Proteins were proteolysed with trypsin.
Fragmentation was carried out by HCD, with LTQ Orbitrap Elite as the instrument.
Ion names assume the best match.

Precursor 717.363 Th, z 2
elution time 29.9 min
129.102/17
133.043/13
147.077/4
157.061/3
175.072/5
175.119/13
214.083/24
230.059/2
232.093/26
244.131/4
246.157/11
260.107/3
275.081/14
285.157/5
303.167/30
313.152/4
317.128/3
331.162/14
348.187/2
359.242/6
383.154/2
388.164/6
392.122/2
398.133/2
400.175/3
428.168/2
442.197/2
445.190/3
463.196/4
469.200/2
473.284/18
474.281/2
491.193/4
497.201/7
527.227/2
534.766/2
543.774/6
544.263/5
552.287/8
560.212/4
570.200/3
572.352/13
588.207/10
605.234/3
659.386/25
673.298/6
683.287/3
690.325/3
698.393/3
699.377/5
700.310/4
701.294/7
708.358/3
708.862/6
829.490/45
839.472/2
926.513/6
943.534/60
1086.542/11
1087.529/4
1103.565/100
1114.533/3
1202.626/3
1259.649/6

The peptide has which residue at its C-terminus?
It is arginine (R).

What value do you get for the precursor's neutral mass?
Using (m/z − 1.00728) × 2, the mass is 1432.711 Da.

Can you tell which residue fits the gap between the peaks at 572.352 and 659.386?
It works out to 87.034, which fits serine (S) (residue mass 87.032).

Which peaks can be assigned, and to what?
{"175.119": "y1 +R", "246.157": "y2 +A", "359.242": "y3 +L", "473.284": "y4 +N", "572.352": "y5 +V", "659.386": "y6 +S", "829.490": "y8 +LG", "943.534": "y9 +N", "1103.565": "y10 +C(cam)", "552.287": "y10²⁺", "1202.626": "y11 +V", "1259.649": "y12 +G", "175.072": "b2 +SS", "232.093": "b3 +G", "331.162": "b4 +V", "491.193": "b5 +C(cam)", "605.234": "b6 +N", "698.393": "y7-H2O", "699.377": "y7-NH3", "926.513": "y9-NH3", "1086.542": "y10-NH3", "543.774": "y10-NH3²⁺", "157.061": "b2-H2O", "214.083": "b3-H2O", "313.152": "b4-H2O", "588.207": "b6-NH3", "700.310": "b7-H2O", "701.294": "b7-NH3", "147.077": "a2", "303.167": "a4", "463.196": "a5", "708.358": "precursor-H2O²⁺", "244.131": "internal SGV", "260.107": "internal VC(cam)", "275.081": "internal C(cam)N", "285.157": "internal NLG", "317.128": "internal GVC(cam)", "388.164": "internal C(cam)NL", "445.190": "internal C(cam)NLG", "133.043": "imm(C(cam))", "708.862": "precursor-H2O²⁺ isotope"}

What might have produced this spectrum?
SSGVC(cam)NLGSVNLAR
Chance of being right: 99%
Competing matches: none close

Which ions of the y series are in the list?
y1, y2, y3, y4, y5, y6, y8, y9, y10, y11 and y12.